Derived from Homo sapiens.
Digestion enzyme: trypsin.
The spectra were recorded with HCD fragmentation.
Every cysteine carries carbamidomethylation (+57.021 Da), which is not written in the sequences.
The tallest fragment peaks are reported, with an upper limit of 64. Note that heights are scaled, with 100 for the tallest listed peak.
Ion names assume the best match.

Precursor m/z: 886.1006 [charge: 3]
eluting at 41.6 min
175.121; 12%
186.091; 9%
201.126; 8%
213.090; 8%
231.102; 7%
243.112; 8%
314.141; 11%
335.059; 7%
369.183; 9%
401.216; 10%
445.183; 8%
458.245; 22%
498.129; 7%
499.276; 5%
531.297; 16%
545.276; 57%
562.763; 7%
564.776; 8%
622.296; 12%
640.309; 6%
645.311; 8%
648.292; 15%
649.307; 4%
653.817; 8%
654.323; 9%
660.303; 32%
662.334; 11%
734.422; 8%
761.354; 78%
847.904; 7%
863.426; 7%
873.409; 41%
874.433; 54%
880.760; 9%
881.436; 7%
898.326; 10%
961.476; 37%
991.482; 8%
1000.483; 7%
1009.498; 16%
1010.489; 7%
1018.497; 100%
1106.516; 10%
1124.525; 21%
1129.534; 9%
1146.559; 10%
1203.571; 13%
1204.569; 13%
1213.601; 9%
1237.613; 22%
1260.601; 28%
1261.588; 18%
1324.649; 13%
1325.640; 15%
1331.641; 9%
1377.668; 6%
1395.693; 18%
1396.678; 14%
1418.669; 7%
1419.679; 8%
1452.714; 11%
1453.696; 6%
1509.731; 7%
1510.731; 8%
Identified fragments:
y1 +R 175.121
y3 +PE 401.216
y4 +G 458.245
y5 +S 545.276
y6 +D 660.303
y7 +T 761.354
y8 +L 874.433
y9 +S 961.476
y10 +G 1018.497
y11 +Q 1146.559
y12 +G 1203.571
y13 +G 1260.601
y14 +A 1331.641
y15 +S 1418.669
y10-H2O 1000.483
y11-NH3 1129.534
y11-H2O 2+ 564.776
y13-NH3 2+ 622.296
int. GQ 186.091
int. LS 201.126
int. GGQ 243.112
y12 iso1 1204.569
y15 iso1 1419.679
Sequences that fit: {"(ac)-NDLNKRVQDLSAGGQGSLTDSGPER": "near certain, 99%"}
Chemical formula: C107H178N36O43; Calculated monoisotopic mass: 2655.2848 Da; Matched intensity: 55%; Bonds covered: 14 of 24; Protein: Alpha-taxilin (TXLNA, P40222); Species: Homo sapiens; Precursor neutral mass: 2655.280 Da; Order taken from the database: N1-L10, P23-E24